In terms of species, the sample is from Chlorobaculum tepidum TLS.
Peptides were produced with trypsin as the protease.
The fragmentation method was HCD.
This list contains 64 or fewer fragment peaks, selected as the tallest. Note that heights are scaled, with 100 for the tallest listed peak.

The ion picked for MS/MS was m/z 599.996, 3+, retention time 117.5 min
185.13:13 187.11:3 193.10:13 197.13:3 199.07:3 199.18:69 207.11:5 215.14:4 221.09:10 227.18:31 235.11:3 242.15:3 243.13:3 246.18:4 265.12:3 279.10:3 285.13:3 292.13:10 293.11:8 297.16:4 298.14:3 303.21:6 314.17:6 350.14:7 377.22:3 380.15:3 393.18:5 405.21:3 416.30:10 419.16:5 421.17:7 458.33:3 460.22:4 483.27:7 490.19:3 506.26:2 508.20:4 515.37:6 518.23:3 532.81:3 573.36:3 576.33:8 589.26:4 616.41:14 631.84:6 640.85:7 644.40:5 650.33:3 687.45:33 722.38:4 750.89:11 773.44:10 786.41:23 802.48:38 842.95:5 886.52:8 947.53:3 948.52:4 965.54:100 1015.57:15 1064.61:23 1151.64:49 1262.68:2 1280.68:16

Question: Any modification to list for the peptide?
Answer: Negative.

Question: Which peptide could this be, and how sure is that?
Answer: ILAGYESVYDATVIKR, 0.99

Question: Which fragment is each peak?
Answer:
185.13: internal LA
187.11: internal SV
193.10: internal GY-CO
199.18: a2+
221.09: internal GY
227.18: b2+
242.15: internal LAG
265.12: internal YE-CO
279.10: internal YD
292.13: internal AGY
293.11: internal YE
303.21: y2+
350.14: internal GYE
380.15: internal YES
405.21: internal LAGY
416.30: y3+
421.17: internal AGYE
483.27: y8++
515.37: y4+
532.81: y9++
576.33: y10++
616.41: y5+
631.84: y11-H2O++
640.85: y11++
687.45: y6+
722.38: y12++
750.89: y13++
786.41: y14++
802.48: y7+
842.95: y15++
947.53: y8-H2O+
948.52: y8-NH3+
965.54: y8+
1064.61: y9+
1151.64: y10+
1262.68: y11-H2O+
1280.68: y11+

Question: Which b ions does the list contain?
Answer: b2.

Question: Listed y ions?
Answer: y2, y3, y4, y5, y6, y7, y8, y9, y10, y11, y12, y13, y14 and y15.

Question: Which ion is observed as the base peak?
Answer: The ion y8+ gives the peak at m/z 965.54; it corresponds to the last 8 residues (YDATVIKR), charge 1+.